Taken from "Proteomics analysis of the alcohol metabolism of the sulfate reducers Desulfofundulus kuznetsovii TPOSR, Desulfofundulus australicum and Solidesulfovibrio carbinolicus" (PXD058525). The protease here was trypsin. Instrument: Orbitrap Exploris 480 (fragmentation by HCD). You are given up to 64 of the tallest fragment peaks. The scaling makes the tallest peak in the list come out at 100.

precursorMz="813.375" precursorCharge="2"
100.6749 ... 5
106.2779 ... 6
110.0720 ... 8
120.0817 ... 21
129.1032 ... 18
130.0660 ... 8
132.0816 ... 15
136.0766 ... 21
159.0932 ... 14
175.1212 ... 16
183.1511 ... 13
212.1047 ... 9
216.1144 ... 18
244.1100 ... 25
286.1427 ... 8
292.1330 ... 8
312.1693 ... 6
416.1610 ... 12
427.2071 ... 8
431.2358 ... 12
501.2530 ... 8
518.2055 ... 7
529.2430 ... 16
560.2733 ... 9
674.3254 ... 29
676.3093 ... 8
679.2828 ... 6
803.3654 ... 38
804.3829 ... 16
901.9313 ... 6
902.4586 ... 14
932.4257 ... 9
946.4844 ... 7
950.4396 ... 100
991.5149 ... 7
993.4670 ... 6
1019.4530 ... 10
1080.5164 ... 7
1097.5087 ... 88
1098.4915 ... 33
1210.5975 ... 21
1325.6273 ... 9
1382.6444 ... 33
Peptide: GWGDLFFENEANAR
Conf.: confident, 99%
Modified residues: none; Molecular formula: C73H100N20O23; Calculated mass: 1624.7270 Da; Intensity explained: 69%; Bond coverage: 10 of 13; Observed mass: 1624.735 Da
Peaks accounted for: Imm-F = 120.0817; Imm-W = 159.0932; y(1) = 175.1212; a(2) = 216.1144; b(2) = 244.1100; internal GDL = 286.1427; b(4) = 416.1610; y(4) = 431.2358; a(5) = 501.2530; b(5) = 529.2430; y(5) = 560.2733; y(6) = 674.3254; b(6) = 676.3093; y(7) = 803.3654; precursor-H2O^2 = 804.3829; y(8)-H2O = 932.4257; y(8) = 950.4396; y(9) = 1097.5087; y(10) = 1210.5975; y(11) = 1325.6273; y(12) = 1382.6444